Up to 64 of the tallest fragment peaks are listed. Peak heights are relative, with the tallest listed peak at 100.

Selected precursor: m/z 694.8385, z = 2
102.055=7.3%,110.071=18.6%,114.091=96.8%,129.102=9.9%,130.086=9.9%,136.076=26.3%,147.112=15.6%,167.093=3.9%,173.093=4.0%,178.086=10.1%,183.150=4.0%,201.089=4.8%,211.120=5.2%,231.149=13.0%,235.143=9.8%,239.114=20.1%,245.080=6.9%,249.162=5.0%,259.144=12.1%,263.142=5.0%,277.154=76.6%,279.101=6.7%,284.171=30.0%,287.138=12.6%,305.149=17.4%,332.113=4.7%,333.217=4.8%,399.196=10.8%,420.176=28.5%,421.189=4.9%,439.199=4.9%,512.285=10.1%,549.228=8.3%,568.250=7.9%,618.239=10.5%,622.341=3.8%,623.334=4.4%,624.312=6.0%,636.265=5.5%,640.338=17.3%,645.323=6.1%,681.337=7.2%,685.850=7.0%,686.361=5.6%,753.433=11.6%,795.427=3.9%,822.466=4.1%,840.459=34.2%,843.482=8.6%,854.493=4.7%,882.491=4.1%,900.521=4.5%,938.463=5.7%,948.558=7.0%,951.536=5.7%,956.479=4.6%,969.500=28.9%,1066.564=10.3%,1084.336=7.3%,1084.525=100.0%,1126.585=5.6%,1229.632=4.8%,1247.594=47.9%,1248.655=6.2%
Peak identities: y1 +K = 147.112; y2 +H = 284.171; y3 +D = 399.196; y4 +L = 512.285; y5 +Q = 640.338; y6 +I = 753.433; y7 +S = 840.459; y8 +E = 969.500; y9 +D = 1084.525; y10 +Y = 1247.594; b2 +(ac)-VY = 305.149; b3 +D = 420.176; b4 +E = 549.228; y1-H2O = 129.102; y1-NH3 = 130.086; y5-H2O = 622.341; b2-H2O = 287.138; b5-H2O = 618.239; a1 = 114.091; a2 = 277.154; Imm-E = 102.055; Imm-H = 110.071; Imm-Y = 136.076
Best candidate: (ac)-VYDESIQLDHK
ID confidence: confident, 99%
Runners-up: -
PTMs: acetylation on the N-terminus
Monoisotopic mass: 1387.6620 Da
Bond coverage: 10 of 10

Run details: Derived from Homo sapiens. Protein digestion was performed with trypsin. Fragmentation method: HCD.